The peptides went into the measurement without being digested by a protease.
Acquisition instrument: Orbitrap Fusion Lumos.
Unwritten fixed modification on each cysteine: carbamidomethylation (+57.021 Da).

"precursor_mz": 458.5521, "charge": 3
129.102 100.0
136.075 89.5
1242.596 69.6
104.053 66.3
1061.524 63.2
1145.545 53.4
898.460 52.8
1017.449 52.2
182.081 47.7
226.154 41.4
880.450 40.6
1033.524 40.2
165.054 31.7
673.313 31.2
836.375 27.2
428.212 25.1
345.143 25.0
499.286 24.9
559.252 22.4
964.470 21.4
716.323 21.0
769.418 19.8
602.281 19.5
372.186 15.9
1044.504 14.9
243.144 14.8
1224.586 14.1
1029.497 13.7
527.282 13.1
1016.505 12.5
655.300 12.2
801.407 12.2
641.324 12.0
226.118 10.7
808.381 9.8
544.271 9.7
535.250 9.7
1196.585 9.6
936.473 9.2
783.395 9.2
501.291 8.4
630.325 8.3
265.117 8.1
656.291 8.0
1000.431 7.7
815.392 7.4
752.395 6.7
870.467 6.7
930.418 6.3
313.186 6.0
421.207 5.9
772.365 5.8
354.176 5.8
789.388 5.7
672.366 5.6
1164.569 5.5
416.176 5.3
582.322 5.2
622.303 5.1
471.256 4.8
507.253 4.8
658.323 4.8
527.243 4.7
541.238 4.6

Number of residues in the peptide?
A total of 11 residues.

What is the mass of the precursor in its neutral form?
1372.634 Da, which is the difference m/z − 1.00728 multiplied by 3.

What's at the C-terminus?
Residue: tyrosine (Y).

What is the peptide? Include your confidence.
MPKSDVNKEYY (almost certain)

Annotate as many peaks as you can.
104.053 is immonium M, 136.075 is immonium Y, 182.081 is y1, 313.186 is int. PKS, 345.143 is y2, 354.176 is int. NKE-H2O, 372.186 is int. NKE, 416.176 is int. SDVN, 421.207 is int. KEY, 428.212 is int. PKSD, 471.256 is int. VNKE, 527.282 is int. PKSDV, 535.250 is int. NKEY, 541.238 is b5-H2O, 559.252 is b5, 602.281 is y4, 630.325 is a6, 641.324 is int. PKSDVN, 658.323 is b6, 716.323 is y5, 772.365 is b7, 815.392 is y6, 930.418 is y7, 1000.431 is y8-NH3, 1017.449 is y8, 1029.497 is b9, 1145.545 is y9, 1224.586 is y10-H2O, 1242.596 is y10

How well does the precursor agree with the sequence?
With a calculated m/z of 458.5517, the error comes to +0.8 ppm.

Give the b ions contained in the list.
b5, b6, b7 and b9.